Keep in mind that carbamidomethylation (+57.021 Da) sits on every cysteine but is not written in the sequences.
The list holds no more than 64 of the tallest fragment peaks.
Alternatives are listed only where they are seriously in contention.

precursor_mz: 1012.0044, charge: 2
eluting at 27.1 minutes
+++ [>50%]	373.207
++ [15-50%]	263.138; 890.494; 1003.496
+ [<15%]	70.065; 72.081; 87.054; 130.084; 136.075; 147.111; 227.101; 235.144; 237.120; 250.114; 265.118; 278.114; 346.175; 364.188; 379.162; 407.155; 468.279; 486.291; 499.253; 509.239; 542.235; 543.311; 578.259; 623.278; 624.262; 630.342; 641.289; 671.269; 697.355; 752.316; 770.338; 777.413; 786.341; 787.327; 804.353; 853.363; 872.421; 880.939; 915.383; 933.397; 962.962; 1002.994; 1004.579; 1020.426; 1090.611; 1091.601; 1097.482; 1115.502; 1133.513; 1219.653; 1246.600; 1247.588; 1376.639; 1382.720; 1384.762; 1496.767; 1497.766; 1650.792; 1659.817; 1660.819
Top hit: VYTYNYESILFSGIPEK
Est. probability: 99%
Modifications: none
Chemical formula: C96H139N19O29
Theoretical neutral mass: 2021.9986 Da
Error: -2.2 ppm
Share of listed intensity explained: 91%
Precursor neutral mass: 2021.994 Da
Identified fragments: 147.111 [y1], 373.207 [y3], 486.291 [y4], 543.311 [y5], 630.342 [y6], 777.413 [y7], 890.494 [y8], 1090.611 [y10], 1219.653 [y11], 1382.720 [y12], 1496.767 [y13], 1659.817 [y14], 880.939 [y15++], 263.138 [b2], 364.188 [b3], 641.289 [b5], 804.353 [b6], 933.397 [b7], 1020.426 [b8], 1133.513 [b9], 1246.600 [b10], 1650.792 [b14], 130.084 [y1-NH3], 468.279 [y4-H2O], 872.421 [y15-NH3++], 346.175 [b3-H2O], 509.239 [b4-H2O], 623.278 [b5-H2O], 624.262 [b5-NH3], 786.341 [b6-H2O], 787.327 [b6-NH3], 915.383 [b7-H2O], 1115.502 [b9-H2O], 1376.639 [b11-NH3], 235.144 [a2], 1002.994 [p-H2O++], 1003.496 [p-NH3++], 227.101 [internal PE], 237.120 [internal YT-CO], 265.118 [internal YT], 278.114 [internal YN], 379.162 [internal TYN], 407.155 [internal NYE], 70.065 [imm(P)], 72.081 [imm(V)], 87.054 [imm(N)], 136.075 [imm(Y)], 1497.766 [y13 isotope], 1660.819 [y14 isotope]

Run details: Digestion protease: trypsin. Fragment ions were generated by CID.